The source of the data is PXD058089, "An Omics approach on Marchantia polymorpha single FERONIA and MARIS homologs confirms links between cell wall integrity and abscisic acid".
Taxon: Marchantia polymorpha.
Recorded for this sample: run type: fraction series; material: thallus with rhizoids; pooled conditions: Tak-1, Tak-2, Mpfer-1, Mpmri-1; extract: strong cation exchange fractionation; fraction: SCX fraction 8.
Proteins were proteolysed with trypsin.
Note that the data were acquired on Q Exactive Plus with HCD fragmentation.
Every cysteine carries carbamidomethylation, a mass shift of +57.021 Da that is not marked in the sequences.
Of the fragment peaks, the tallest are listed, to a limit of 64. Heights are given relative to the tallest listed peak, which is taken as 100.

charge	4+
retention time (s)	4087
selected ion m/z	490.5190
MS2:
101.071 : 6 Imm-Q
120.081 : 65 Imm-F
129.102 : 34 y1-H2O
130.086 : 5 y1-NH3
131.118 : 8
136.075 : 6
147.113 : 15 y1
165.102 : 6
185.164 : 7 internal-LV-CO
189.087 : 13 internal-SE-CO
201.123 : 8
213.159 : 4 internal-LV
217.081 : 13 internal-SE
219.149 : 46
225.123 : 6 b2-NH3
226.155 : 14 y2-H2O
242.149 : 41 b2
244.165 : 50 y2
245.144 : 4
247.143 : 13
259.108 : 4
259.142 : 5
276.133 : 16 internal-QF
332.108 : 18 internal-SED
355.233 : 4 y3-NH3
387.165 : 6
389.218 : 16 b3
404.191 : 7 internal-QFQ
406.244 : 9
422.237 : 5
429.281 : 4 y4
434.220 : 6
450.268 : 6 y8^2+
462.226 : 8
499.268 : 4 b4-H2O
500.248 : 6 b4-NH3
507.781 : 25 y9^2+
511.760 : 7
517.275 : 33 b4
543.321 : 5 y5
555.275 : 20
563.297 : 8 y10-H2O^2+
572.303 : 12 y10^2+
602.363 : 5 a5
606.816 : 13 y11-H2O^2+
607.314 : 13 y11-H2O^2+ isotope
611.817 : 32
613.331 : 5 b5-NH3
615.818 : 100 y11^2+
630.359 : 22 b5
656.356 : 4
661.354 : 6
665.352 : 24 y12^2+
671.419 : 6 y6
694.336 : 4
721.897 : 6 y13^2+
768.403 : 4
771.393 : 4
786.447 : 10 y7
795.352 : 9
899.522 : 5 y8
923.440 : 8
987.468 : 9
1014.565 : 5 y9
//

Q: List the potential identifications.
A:
- IQFQLVSEDLDKNGKPK	almost certain